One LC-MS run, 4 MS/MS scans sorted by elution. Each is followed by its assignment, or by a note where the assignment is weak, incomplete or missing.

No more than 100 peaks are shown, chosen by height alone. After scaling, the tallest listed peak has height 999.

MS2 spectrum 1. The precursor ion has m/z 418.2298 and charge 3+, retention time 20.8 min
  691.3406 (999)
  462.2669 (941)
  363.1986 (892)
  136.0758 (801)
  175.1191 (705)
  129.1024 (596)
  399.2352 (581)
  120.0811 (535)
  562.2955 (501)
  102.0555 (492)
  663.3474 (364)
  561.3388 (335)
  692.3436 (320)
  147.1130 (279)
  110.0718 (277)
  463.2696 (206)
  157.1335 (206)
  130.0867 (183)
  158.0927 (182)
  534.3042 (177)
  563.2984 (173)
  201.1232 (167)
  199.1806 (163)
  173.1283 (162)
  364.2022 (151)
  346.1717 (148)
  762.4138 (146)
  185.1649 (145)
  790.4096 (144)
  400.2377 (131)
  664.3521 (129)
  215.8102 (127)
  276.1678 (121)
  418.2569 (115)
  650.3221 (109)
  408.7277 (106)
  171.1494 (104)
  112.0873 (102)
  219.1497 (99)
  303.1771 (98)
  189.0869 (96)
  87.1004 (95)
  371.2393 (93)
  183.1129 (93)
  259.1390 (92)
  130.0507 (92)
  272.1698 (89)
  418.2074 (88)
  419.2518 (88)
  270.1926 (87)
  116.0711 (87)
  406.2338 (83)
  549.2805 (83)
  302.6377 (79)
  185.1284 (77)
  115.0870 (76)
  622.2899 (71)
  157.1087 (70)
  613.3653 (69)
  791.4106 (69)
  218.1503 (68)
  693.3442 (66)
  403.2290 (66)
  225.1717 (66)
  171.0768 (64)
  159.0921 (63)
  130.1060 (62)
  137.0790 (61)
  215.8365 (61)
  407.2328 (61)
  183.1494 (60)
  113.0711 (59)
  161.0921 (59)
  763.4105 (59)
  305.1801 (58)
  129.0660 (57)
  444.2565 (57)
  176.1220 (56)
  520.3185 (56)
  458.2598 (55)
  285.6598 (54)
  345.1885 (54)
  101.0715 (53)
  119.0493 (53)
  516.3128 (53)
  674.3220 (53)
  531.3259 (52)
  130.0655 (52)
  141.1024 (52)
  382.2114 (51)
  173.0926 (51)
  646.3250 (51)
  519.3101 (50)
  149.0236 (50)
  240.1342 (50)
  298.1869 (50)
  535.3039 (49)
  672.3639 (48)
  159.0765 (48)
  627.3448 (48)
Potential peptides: {"RIEYEVVSTR via the M+1 peak": "99%"}
Neutral mass: 1251.668 Da (M+1 peak); Order not shown by the fragments: R1-I2
Peak labels: 102.0555 is immonium E | 112.0873 is immonium R-NH3 | 136.0758 is immonium Y | 137.0790 is immonium Y iso1 | 157.1087 is y1-H2O | 158.0927 is y1-NH3 | 161.0921 is int. ST-CO | 171.0768 is int. ST-H2O | 175.1191 is y1 | 176.1220 is y1 iso1 | 189.0869 is int. ST | 259.1390 is y2-NH3 | 270.1926 is b2 | 272.1698 is y5-H2O++ | 276.1678 is y2 | 345.1885 is y3-H2O | 346.1717 is b5++ | 363.1986 is y3 | 364.2022 is y3 iso1 | 371.2393 is a3 | 382.2114 is b3-NH3 | 399.2352 is b3 | 400.2377 is b3 iso1 | 444.2565 is y4-H2O | 462.2669 is y4 | 463.2696 is y4 iso1 | 534.3042 is a4 | 535.3039 is a4 iso1 | 561.3388 is y5 | 562.2955 is b4 | 563.2984 is b4 iso1 | 663.3474 is a5 | 664.3521 is a5 iso1 | 672.3639 is y6-H2O | 691.3406 is b5 | 692.3436 is b5 iso1 | 693.3442 is b5 iso2 | 762.4138 is a6 | 763.4105 is a6 iso1 | 790.4096 is b6 | 791.4106 is b6 iso1

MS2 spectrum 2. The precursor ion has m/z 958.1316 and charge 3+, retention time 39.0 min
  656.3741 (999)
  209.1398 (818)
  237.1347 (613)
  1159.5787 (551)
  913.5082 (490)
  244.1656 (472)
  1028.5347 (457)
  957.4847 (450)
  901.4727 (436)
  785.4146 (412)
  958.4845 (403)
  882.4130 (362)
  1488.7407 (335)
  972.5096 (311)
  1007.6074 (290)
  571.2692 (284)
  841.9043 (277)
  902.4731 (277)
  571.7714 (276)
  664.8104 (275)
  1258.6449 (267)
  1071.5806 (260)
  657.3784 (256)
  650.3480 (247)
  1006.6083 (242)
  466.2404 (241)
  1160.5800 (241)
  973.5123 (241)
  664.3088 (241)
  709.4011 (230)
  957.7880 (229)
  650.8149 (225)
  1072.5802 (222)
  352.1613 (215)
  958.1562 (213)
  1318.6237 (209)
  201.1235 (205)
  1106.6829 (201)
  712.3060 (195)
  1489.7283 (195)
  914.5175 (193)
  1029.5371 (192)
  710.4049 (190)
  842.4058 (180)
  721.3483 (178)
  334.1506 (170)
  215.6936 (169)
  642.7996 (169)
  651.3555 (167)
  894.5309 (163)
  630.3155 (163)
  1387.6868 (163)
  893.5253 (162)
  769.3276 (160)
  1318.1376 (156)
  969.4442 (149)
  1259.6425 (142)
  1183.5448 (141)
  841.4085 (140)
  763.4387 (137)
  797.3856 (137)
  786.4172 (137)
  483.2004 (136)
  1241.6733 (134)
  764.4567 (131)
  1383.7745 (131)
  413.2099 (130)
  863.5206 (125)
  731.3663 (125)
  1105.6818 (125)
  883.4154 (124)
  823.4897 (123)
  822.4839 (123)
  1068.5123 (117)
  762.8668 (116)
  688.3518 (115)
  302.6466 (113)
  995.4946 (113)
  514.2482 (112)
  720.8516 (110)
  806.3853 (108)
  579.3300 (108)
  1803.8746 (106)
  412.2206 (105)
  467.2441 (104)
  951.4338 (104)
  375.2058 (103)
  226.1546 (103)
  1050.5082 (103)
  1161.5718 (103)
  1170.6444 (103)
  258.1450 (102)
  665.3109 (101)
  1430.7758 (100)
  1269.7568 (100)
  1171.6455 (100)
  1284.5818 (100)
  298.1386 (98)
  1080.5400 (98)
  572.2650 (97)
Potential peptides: {"HVDMTQGLSVDTVTEVMDKEPALAER via the M+1 peak": "99%"}
Neutral mass: 2871.373 Da (M+1 peak); Order not shown by the fragments: H1-V2, T5-Q6, P21-R26
Peak labels: 201.1235 is int. LS | 209.1398 is a2 | 237.1347 is b2 | 258.1450 is int. KE | 298.1386 is int. EPA | 334.1506 is b3-H2O | 352.1613 is b3 | 483.2004 is b4 | 642.7996 is b12++ | 656.3741 is y6 | 657.3784 is y6 iso1 | 712.3060 is b6 | 769.3276 is b7 | 785.4146 is y7 | 786.4172 is y7 iso1 | 882.4130 is b8 | 883.4154 is b8 iso1 | 913.5082 is y8 | 914.5175 is y8 iso1 | 951.4338 is b9-H2O | 969.4442 is b9 | 995.4946 is y18++ | 1028.5347 is y9 | 1029.5371 is y9 iso1 | 1050.5082 is b10-H2O | 1068.5123 is b10 | 1080.5400 is y20++ | 1159.5787 is y10 | 1160.5800 is y10 iso1 | 1183.5448 is b11 | 1258.6449 is y11 | 1259.6425 is y11 iso1 | 1284.5818 is b12 | 1318.1376 is y24++ | 1387.6868 is y12 | 1488.7407 is y13 | 1803.8746 is y16

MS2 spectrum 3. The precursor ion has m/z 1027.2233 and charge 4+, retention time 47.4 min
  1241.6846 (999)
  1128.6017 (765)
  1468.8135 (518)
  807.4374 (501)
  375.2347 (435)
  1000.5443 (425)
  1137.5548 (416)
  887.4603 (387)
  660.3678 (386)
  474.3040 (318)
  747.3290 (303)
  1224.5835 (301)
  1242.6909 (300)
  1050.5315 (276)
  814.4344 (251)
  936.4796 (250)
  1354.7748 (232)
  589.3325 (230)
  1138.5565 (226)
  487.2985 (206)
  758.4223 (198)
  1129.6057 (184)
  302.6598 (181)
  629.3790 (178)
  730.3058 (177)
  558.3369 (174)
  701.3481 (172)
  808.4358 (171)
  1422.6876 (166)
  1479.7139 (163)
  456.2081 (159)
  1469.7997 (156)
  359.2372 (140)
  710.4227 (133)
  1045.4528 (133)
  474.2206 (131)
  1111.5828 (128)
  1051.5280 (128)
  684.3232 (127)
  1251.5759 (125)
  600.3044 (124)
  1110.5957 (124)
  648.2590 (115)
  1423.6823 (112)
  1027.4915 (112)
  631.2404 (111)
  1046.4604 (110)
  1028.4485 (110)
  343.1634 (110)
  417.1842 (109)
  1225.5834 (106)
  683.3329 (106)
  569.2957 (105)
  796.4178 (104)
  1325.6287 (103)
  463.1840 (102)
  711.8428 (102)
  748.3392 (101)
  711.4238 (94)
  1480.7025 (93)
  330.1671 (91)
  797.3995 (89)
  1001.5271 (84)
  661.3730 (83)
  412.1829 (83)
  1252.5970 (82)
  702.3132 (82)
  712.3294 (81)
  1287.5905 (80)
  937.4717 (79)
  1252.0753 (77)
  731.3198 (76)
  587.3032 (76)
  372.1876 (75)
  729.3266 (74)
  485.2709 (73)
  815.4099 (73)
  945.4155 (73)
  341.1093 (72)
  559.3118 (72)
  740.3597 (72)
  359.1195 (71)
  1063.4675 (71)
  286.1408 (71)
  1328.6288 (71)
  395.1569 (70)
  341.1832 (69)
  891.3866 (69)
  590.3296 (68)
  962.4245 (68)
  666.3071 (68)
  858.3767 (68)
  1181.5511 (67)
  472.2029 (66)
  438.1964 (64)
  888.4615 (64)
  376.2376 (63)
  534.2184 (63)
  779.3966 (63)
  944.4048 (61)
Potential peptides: {"FAEDANVGSATIESGIEDNLM(ox)GLDC(cam)GPTSSNEFADVISR via the M+1 peak": "80%", "FAEDANVGSATIESGIEDN(deam)LM(ox)GLDC(cam)GPTSSNEFADVISR": "10%"}
The 1 Da shift has two readings: isotope or deamidation.
Neutral mass: 4104.864 Da (M+1 peak)
Peak labels, taking the likeliest candidate: 286.1408 is int. GLD | 330.1671 is int. IES | 341.1093 is int. EDN-H2O | 343.1634 is int. DNL | 359.1195 is int. EDN | 375.2347 is y3 | 376.2376 is y3 iso1 | 463.1840 is b4 | 472.2029 is int. IEDN | 474.3040 is y4 | 534.2184 is b5 | 589.3325 is y5 | 631.2404 is b6-NH3 | 648.2590 is b6 | 660.3678 is y6 | 661.3730 is y6 iso1 | 711.8428 is y13++ | 729.3266 is b7-H2O | 730.3058 is b7-NH3 | 740.3597 is y14++ | 747.3290 is b7 | 748.3392 is b7 iso1 | 807.4374 is y7 | 808.4358 is y7 iso1 | 891.3866 is b9 | 936.4796 is y8 | 944.4048 is b10-H2O | 945.4155 is b10-H2O iso1 | 962.4245 is b10 | 1045.4528 is b11-H2O | 1046.4604 is b11-H2O iso1 | 1050.5315 is y9 | 1051.5280 is y9 iso1 | 1063.4675 is b11 | 1137.5548 is y10 | 1138.5565 is y10 iso1 | 1224.5835 is y11 | 1225.5834 is y11 iso1 | 1287.5905 is b13-H2O | 1325.6287 is y12 | 1422.6876 is y13 | 1423.6823 is y13 iso1 | 1479.7139 is y14

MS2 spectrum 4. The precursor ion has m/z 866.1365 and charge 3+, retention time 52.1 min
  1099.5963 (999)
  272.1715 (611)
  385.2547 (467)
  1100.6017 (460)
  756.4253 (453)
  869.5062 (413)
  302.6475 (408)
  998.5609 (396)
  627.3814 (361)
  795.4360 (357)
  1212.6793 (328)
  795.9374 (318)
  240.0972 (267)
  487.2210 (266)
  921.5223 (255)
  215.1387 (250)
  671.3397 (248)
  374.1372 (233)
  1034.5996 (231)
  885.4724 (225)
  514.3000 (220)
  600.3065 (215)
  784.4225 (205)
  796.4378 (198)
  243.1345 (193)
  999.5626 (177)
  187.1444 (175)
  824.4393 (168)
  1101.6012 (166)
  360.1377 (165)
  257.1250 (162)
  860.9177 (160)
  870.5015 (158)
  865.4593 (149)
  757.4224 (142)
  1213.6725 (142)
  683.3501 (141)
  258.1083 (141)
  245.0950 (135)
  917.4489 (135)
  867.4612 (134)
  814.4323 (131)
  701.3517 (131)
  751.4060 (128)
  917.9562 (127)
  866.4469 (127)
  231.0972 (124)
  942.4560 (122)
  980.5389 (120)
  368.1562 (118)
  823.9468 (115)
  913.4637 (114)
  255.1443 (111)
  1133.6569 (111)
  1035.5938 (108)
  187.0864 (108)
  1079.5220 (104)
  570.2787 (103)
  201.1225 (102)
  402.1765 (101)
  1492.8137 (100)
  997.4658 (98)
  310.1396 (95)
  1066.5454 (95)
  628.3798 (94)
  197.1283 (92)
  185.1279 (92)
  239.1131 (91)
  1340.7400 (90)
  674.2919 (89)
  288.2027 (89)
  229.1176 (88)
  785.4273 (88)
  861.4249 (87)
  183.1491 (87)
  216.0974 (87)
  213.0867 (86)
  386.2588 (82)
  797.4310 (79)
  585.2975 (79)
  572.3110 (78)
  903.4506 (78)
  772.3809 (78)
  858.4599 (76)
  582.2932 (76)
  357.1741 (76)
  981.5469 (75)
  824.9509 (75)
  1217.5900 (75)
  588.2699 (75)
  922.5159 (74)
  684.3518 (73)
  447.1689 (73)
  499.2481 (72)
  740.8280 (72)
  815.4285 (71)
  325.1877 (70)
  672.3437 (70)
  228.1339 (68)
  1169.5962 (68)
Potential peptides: {"LTPM(ox)ELLALEQQITELELELPR via the M+1 peak": "98%"}
Neutral mass: 2595.388 Da (M+1 peak); Order not shown by the fragments: L1-T2, P3-E5, E10-Q11, T14-E15, P21-R22
Peak labels: 187.1444 is a2 | 197.1283 is b2-H2O | 215.1387 is b2 | 255.1443 is y2-NH3 | 272.1715 is y2 | 374.1372 is int. PM(ox)E | 385.2547 is y3 | 386.2588 is y3 iso1 | 487.2210 is int. PM(ox)EL | 499.2481 is int. LEQQ | 514.3000 is y4 | 588.2699 is b5 | 600.3065 is int. PM(ox)ELL | 627.3814 is y5 | 628.3798 is y5 iso1 | 671.3397 is int. PM(ox)ELLA | 672.3437 is int. PM(ox)ELLA iso1 | 701.3517 is b6 | 756.4253 is y6 | 757.4224 is y6 iso1 | 814.4323 is b7 | 815.4285 is b7 iso1 | 869.5062 is y7 | 885.4724 is b8 | 980.5389 is b9-H2O | 981.5469 is b9-H2O iso1 | 998.5609 is b9 | 999.5626 is b9 iso1 | 1099.5963 is y9 | 1100.6017 is y9 iso1 | 1101.6012 is y9 iso2 | 1212.6793 is y10 | 1213.6725 is y10 iso1 | 1340.7400 is y11

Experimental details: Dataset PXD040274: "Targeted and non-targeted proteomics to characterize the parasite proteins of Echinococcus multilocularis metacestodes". Source species: Echinococcus multilocularis. Experimental condition: material: metacestode vesicle tissue; method: nanoLC C18, Q Exactive, data-dependent label-free. Cleavage enzyme: trypsin. The technique used to fragment the peptides was HCD.